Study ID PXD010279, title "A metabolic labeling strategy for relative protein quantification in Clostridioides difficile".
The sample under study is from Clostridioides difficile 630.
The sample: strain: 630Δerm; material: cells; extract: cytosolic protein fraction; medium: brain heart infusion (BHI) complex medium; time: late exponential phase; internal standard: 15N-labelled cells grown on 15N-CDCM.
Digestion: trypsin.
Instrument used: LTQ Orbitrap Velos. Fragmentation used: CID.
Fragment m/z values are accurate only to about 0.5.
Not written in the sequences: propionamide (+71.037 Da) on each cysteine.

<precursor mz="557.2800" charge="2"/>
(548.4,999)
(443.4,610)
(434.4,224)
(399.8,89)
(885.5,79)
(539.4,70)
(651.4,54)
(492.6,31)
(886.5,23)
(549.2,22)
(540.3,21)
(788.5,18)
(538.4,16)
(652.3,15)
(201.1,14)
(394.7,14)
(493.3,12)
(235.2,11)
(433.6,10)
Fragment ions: 651.4 (y_7+), 885.5 (y_9+ +PH), 443.4 (y_9++), 492.6 (y_10++ +V), 434.4 (y_9-H2O++), 548.4 (precursor-H2O++), 652.3 (y_7+ isotope), 886.5 (y_9+ isotope)
Shortlist:
1. EVPHGSTSTAK [0.90]
Modifications: none; Molecular formula: C46H76N14O18; Calculated mass: 1112.5462 Da; Precursor mass error: -0.7 ppm; Explained intensity: 87%; Cleavages seen: 3 of 10; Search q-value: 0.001; Protein: Penicillin-binding protein 1A (CD630_07810, Q189X7); Measured neutral mass: 1112.545 Da